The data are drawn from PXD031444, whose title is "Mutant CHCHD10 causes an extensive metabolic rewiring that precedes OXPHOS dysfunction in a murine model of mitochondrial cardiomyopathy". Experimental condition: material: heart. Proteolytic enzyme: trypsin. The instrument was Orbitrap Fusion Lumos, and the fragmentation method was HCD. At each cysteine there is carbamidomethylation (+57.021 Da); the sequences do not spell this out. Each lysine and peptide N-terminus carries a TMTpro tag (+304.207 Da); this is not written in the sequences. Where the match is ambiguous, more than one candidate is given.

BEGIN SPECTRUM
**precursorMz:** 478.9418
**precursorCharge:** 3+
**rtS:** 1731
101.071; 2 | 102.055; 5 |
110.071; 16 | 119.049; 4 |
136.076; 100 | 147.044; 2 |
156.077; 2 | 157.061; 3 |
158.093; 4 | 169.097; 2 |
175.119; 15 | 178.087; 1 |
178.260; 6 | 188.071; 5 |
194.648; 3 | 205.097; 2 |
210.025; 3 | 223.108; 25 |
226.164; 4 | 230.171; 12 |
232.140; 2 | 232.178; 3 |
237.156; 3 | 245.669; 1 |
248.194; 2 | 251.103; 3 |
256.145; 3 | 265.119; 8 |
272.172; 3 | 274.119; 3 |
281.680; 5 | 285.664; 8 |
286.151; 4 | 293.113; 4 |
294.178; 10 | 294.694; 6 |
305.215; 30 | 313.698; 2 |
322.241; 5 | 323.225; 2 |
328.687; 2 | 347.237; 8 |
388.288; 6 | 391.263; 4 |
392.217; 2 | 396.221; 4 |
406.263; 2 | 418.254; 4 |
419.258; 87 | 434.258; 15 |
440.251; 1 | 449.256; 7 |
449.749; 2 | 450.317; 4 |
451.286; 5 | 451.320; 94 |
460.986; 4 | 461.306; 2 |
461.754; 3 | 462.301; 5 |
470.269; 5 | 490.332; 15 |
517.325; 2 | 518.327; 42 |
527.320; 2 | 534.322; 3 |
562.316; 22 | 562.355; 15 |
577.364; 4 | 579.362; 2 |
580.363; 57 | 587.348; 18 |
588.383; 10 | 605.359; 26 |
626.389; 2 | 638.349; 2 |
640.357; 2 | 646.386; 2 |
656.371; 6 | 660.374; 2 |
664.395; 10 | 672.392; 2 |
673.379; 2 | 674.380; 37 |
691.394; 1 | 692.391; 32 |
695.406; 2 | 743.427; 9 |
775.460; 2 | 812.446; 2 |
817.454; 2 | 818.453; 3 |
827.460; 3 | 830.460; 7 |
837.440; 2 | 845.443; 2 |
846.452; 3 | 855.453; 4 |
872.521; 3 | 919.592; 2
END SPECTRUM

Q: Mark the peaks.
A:
mz,ion
451.320,y1 +K
226.164,y1^2
580.363,y2 +E
743.427,y3 +Y
830.460,y4 +S
419.258,b1 +N
518.327,b2 +V
605.359,b3 +S
692.391,b4 +S
855.453,b5 +Y
562.355,y2-H2O
281.680,y2-H2O^2
812.446,y4-H2O
587.348,b3-H2O
674.380,b4-H2O
837.440,b5-H2O
391.263,a1
490.332,a2
577.364,a3
664.395,a4
827.460,a5
223.108,internal SY-CO
251.103,internal SY
265.119,internal YE-CO
293.113,internal YE
102.055,imm E
136.076,imm Y
305.215,intact tag

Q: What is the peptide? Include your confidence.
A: NVSSYEK (confidence 99%)